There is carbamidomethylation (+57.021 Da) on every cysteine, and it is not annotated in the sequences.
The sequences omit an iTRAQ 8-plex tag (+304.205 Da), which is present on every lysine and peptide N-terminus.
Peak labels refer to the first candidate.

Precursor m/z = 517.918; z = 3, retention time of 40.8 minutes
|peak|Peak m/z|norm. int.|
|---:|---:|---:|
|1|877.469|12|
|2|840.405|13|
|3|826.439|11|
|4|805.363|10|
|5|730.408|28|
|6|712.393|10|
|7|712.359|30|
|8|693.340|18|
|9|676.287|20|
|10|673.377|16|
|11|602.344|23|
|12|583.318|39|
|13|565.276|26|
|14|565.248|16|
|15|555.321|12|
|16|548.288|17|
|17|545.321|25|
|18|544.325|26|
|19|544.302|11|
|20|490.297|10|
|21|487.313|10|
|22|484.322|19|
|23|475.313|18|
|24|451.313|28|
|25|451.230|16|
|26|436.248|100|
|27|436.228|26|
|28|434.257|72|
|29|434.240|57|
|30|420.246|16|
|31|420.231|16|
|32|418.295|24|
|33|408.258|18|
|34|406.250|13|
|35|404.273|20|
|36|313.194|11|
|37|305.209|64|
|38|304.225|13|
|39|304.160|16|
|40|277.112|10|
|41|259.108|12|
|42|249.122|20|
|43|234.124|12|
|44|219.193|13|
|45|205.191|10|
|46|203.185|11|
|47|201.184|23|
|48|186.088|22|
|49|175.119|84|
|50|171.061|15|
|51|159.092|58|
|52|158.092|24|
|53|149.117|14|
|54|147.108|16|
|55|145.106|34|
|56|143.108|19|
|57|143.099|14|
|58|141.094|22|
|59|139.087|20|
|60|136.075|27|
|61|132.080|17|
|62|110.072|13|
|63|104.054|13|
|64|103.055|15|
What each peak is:
  175.119 y1
  304.160 y2
  451.230 y3
  565.276 y4
  693.340 y5
  840.405 y6
  436.248 b1
  583.318 b2
  712.359 b3
  158.092 y1-NH3
  408.258 a1
  555.321 a2
  104.054 imm M
Shortlist:
  MFEFQNFER | 99%
Formula: C64[13C]7H102N17[15N]O19S
Monoisotopic mass: 1550.7495 Da
Matched intensity: 28%
Cleavages seen: 8 of 8
Species: Felis catus
Observed mass: 1550.732 Da
Order taken from the database: none

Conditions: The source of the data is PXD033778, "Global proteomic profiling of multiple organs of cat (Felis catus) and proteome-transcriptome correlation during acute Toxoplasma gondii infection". The sample material stems from Felis catus. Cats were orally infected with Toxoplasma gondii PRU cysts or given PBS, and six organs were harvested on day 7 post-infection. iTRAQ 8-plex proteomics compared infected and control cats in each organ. Sample conditions: time: 7 days post-infection. For digestion, trypsin was used. The experiment used TripleTOF 5600 as its mass spectrometer.